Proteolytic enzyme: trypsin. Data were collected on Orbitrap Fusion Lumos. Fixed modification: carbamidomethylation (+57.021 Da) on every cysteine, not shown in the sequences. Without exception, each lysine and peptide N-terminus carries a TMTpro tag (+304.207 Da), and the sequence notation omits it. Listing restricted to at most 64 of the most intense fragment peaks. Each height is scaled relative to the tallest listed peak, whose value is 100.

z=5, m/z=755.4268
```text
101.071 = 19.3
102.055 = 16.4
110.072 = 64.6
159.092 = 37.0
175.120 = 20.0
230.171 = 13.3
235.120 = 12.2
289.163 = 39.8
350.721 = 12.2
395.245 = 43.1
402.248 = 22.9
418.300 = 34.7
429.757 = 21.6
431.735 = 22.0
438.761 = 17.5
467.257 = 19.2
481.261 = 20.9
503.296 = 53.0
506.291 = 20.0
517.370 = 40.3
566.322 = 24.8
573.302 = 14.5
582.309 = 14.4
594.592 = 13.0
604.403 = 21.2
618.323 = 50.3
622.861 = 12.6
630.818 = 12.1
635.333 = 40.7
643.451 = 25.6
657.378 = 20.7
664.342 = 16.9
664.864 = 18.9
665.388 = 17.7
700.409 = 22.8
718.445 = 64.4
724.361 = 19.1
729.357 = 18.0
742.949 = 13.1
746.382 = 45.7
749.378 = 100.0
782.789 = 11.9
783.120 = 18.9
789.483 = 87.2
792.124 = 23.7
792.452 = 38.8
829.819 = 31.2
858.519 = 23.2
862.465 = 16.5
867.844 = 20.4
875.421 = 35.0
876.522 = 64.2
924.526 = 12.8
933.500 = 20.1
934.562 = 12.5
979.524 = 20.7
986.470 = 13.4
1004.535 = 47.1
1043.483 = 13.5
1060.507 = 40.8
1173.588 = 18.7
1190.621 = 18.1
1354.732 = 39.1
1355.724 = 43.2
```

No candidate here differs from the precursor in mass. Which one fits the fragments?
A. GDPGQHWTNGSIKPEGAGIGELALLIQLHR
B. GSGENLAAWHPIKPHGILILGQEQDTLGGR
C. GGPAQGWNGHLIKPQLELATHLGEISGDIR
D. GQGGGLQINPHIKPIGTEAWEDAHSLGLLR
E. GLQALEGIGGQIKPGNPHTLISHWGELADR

The answer is B.

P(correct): 0.99
Peaks accounted for: y_1 = 175.12; y_3 = 289.16; y_4 = 402.25; y_5 = 503.30; y_6 = 618.32; y_7 = 746.38; y_8 = 875.42; y_10 = 1060.51; y_11 = 1173.59; b_3 = 506.29; b_4 = 635.33; b_5 = 749.38; b_6 = 862.47; b_7 = 933.50; b_8 = 1004.54; b_9 = 1190.62; b_10^2 = 664.34; b_13^3 = 657.38; b_17^3 = 792.12; b_18^3 = 829.82; y_7-17 = 729.36; y_10-17 = 1043.48; internal HP = 235.12; internal PIK = 643.45; Q immonium = 101.07; E immonium = 102.06; H immonium = 110.07; W immonium = 159.09; b_17^3+i = 792.45